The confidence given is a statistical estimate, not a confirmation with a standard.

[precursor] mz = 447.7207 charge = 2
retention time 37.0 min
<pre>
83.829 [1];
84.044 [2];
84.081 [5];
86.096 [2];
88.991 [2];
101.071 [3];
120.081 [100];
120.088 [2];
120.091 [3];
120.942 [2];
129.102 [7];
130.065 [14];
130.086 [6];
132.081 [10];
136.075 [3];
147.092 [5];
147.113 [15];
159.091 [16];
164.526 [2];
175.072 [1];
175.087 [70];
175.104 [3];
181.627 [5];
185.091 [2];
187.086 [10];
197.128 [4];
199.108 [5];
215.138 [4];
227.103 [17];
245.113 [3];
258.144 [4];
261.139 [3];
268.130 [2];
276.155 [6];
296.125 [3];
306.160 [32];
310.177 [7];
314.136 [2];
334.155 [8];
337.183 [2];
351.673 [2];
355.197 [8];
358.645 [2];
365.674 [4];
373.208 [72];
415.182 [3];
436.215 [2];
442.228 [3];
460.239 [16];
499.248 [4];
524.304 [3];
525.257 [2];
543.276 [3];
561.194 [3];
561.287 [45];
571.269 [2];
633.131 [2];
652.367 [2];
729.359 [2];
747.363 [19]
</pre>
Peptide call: FWTSPEK (confidence 99%)
Explained intensity: 69%; Cleavages seen: 6 of 6; Observed mass: 893.427 Da; Order not shown by the fragments: none
Ions assigned:
<pre>
83.829 [1] ?;
84.044 [2] Imm-E-H2O;
84.081 [5] Imm-K-NH3;
86.096 [2] ?;
88.991 [2] ?;
101.071 [3] ?;
120.081 [100] Imm-F;
120.088 [2] ?;
120.091 [3] ?;
120.942 [2] ?;
129.102 [7] y1-H2O;
130.065 [14] ?;
130.086 [6] y1-NH3;
132.081 [10] ?;
136.075 [3] ?;
147.092 [5] ?;
147.113 [15] y1;
159.091 [16] Imm-W;
164.526 [2] ?;
175.072 [1] ?;
175.087 [70] ?;
175.104 [3] ?;
181.627 [5] ?;
185.091 [2] internal SP;
187.086 [10] ?;
197.128 [4] ?;
199.108 [5] internal PE-CO;
215.138 [4] ?;
227.103 [17] internal PE;
245.113 [3] ?;
258.144 [4] y2-H2O;
261.139 [3] ?;
268.130 [2] ?;
276.155 [6] y2;
296.125 [3] internal SPE-H2O;
306.160 [32] a2;
310.177 [7] ?;
314.136 [2] internal SPE;
334.155 [8] b2;
337.183 [2] ?;
351.673 [2] ?;
355.197 [8] y3-H2O;
358.645 [2] ?;
365.674 [4] y6-NH3^2;
373.208 [72] y3;
415.182 [3] internal TSPE;
436.215 [2] ?;
442.228 [3] y4-H2O;
460.239 [16] y4;
499.248 [4] ?;
524.304 [3] ?;
525.257 [2] ?;
543.276 [3] y5-H2O;
561.194 [3] ?;
561.287 [45] y5;
571.269 [2] ?;
633.131 [2] ?;
652.367 [2] ?;
729.359 [2] y6-H2O;
747.363 [19] y6
</pre>

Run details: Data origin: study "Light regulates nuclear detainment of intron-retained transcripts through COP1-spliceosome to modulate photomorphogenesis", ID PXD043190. Source species: Arabidopsis thaliana. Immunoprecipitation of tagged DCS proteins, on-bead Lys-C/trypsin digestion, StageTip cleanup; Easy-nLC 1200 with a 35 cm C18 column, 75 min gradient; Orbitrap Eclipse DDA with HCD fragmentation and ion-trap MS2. Experimental condition: genotype: DCS2 overexpression (YFP tag); treatment: immunoprecipitation bait DCS2 (YFP tag). Protein cleavage by trypsin. Ion dissociation was performed by HCD.